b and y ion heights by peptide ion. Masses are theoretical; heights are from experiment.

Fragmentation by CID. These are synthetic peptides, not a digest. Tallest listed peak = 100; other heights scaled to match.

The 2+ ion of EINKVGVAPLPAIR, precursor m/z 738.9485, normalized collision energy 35
243.134 3 b2
288.203 1 y2
357.177 2 b3
359.240 1 y3
369.237 1 y7(2+)
406.237 1 b8(2+)
447.282 1 y9(2+)
456.293 11 y4
485.272 9 b4
511.306 1 b10(2+)
560.864 4 y11(2+)
569.377 5 y5
584.340 23 b5
595.351 2 b12(2+)
617.885 10 y12(2+)
641.362 5 b6
666.430 38 y6
674.427 3 y13(2+)
740.430 1 b7
811.467 11 b8
836.535 10 y8
893.557 100 y9
908.520 1 b9
992.625 41 y10
1021.604 5 b10
1118.657 1 b11
1120.720 2 y11
1189.694 1 b12
1234.763 1 y12
1302.778 3 b13
1347.847 1 y13

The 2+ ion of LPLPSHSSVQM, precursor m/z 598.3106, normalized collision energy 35
211.144 6 b2
278.117 7 y2
323.190 1 b6(2+)
324.228 8 b3
344.658 1 y6(2+)
377.185 1 y3
388.174 1 y7(2+)
410.222 3 b8(2+)
421.281 1 b4
436.700 4 y8(2+)
459.756 4 b9(2+)
464.217 1 y4
493.242 5 y9(2+)
508.313 2 b5
523.785 100 b10(2+)
541.769 17 y10(2+)
551.249 6 y5
645.372 4 b6
688.308 2 y6
732.404 3 b7
775.340 1 y7
819.436 4 b8
872.393 27 y8
918.504 30 b9
985.477 6 y9
1046.563 8 b10
1082.530 1 y10

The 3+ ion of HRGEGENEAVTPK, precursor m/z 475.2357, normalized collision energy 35
147.113 3 y1
173.110 1 y3(2+)
176.098 1 b3(2+)
222.644 1 y4(2+)
240.619 6 b4(2+)
244.166 35 y2
258.163 1 y5(2+)
269.130 7 b5(2+)
294.167 5 b2
322.684 1 y6(2+)
333.651 40 b6(2+)
345.213 23 y3
351.189 1 b3
379.706 5 y7(2+)
390.673 58 b7(2+)
444.227 23 y8(2+)
444.282 23 y4
455.194 100 b8(2+)
480.231 4 b4
490.713 75 b9(2+)
515.319 57 y5
537.253 5 b5
537.259 5 y10(2+)
540.247 47 b10(2+)
565.770 2 y11(2+)
590.771 29 b11(2+)
639.297 7 b12(2+)
644.361 32 y6
666.295 22 b6
758.404 16 y7
780.338 6 b7
887.447 1 y8
909.381 2 b8
944.468 3 y9
980.418 3 b9
1073.511 1 y10
1079.486 1 b10
1130.532 1 y11
1180.534 1 b11

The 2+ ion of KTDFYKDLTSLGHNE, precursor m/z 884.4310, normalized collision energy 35
262.103 1 y2
345.177 6 b3
379.177 1 y7(2+)
399.162 10 y3
435.719 1 y8(2+)
456.184 17 y4
492.245 4 b4
493.233 1 y9(2+)
557.280 1 y10(2+)
569.268 9 y5
600.301 2 b10(2+)
655.309 12 b5
656.300 22 y6
685.354 2 b12(2+)
712.346 9 y12(2+)
753.883 42 b13(2+)
757.348 19 y7
769.860 12 y13(2+)
783.404 21 b6
810.904 100 b14(2+)
820.384 52 y14(2+)
870.432 16 y8
898.430 8 b7
985.458 23 y9
1011.515 13 b8
1112.562 16 b9
1113.553 24 y10
1199.594 10 b10
1276.617 14 y11
1312.678 24 b11
1369.700 13 b12
1423.685 14 y12
1506.759 5 b13
1538.712 4 y13
1639.760 2 y14

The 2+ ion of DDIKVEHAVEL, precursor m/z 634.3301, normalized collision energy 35
231.061 2 b2
261.145 6 y2
286.158 1 b5(2+)
344.145 6 b3
349.179 1 y6(2+)
360.213 3 y3
419.209 14 b7(2+)
431.250 3 y4
454.727 36 b8(2+)
462.761 5 y8(2+)
472.240 2 b4
504.261 21 b9(2+)
519.303 71 y9(2+)
568.783 100 b10(2+)
571.309 6 b5
576.817 12 y10(2+)
697.352 5 y6
700.351 10 b6
796.420 14 y7
837.410 16 b7
908.447 22 b8
924.515 12 y8
1007.516 54 b9
1037.599 2 y9
1136.558 2 b10